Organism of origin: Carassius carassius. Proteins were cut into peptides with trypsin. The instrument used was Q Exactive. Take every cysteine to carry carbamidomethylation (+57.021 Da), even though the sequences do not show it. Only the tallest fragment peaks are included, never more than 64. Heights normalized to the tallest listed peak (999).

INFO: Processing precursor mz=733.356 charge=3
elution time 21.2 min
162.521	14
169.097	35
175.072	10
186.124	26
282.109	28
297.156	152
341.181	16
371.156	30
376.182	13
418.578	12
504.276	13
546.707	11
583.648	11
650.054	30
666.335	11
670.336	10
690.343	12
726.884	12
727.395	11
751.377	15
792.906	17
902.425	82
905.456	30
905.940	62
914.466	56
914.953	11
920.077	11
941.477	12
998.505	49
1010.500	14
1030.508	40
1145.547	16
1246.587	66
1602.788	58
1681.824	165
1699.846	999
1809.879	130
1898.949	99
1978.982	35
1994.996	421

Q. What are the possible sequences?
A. {"DSPAQPTAAITDKPDGEKKND": "99%"}

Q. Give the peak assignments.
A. 169.097: internal PA; 175.072: a2; 282.109: b3-18; 297.156: internal PAQ; 341.181: internal DKP; 371.156: b4; 376.182: y3; 504.276: y4; 690.343: y6; 751.377: y14^2; 792.906: y15-18^2; 902.425: y8; 905.456: y17-18^2; 905.940: y17-17^2; 914.466: y17^2; 941.477: y18-17^2; 998.505: y19^2; 1030.508: y9; 1145.547: y10; 1246.587: y11; 1602.788: y15; 1681.824: y16-18; 1699.846: y16; 1809.879: y17-18; 1898.949: y18; 1978.982: y19-17

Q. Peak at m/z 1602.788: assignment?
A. The identity of the m/z 1602.788 peak is y15: the last 15 residues (TAAITDKPDGEKKND), charge 1+.

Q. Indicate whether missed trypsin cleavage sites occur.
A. The chain stayed uncut after K18 and K19, which makes 2.

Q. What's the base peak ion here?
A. Ion: y16. m/z: 1699.846. Corresponds to the last 16 residues (PTAAITDKPDGEKKND), charge 1+.

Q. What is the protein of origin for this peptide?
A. Lipid scramblase CLPTM1 (clptm1, A0A6P6R0P7, Carassius auratus), residues 605 to 625.